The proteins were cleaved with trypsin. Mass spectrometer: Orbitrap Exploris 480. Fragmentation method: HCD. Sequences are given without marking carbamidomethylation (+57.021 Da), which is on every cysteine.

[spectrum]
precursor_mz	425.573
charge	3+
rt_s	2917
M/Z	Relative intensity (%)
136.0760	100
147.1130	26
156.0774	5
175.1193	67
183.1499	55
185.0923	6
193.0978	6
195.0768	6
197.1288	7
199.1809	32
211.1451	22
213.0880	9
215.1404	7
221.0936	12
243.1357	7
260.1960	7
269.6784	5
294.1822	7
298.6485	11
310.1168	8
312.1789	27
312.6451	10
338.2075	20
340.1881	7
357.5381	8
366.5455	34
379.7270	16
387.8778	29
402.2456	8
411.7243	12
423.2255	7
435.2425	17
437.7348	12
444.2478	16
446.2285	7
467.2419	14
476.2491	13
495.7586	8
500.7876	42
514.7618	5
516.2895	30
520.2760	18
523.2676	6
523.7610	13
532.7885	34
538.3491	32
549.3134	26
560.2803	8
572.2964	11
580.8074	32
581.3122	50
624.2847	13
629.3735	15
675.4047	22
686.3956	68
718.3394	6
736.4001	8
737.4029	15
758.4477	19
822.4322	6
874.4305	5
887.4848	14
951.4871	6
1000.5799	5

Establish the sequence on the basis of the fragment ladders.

The uncharged mass of the precursor at m/z 425.573 (3+) is 1273.697 Da.

In the y series, reading runs from the C-terminus and begins at water plus a proton (19.018):
y1 175.1193: +156.1015 = R
y2 312.1789: +137.0596 = H
y4 538.3491: +226.1702 = perhaps L/I + L/I
y5 675.4047: +137.0556 = H
y6 822.4322: +147.0275 = M(+15.99)
y7 951.4871: +129.0549 = E
MH+ - last y ion: 323.22 = an unread stretch

These singly charged ions give only part of the sequence: <323.22>EM[Oxidation]H<226.1702>HR.

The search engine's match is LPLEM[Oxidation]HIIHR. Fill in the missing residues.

The gap of 323.22 is LPL, calculated 323.221.
The gap of 226.1702 is II, calculated 226.168.
Total: 1273.697 Da calculated, 1273.697 Da from the precursor.

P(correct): 0.99
Interpreted peaks:
175.12 → y1
183.15 → a2
211.15 → b2
269.68 → y4++
312.18 → y2
338.21 → y5++
340.19 → internal PLE
379.73 → y6-CH4SO++
387.88 → y9+++
411.72 → y6++
444.25 → y7-CH4SO++
467.24 → y7-H2O++
476.25 → y7++
500.79 → y8-CH4SO++
532.79 → y8++
538.35 → y4
549.31 → y9-CH4SO++
581.31 → y9++
624.28 → internal PLEM[Oxidation]H
675.40 → y5
758.45 → y6-CH4SO
822.43 → y6
887.48 → y7-CH4SO
951.49 → y7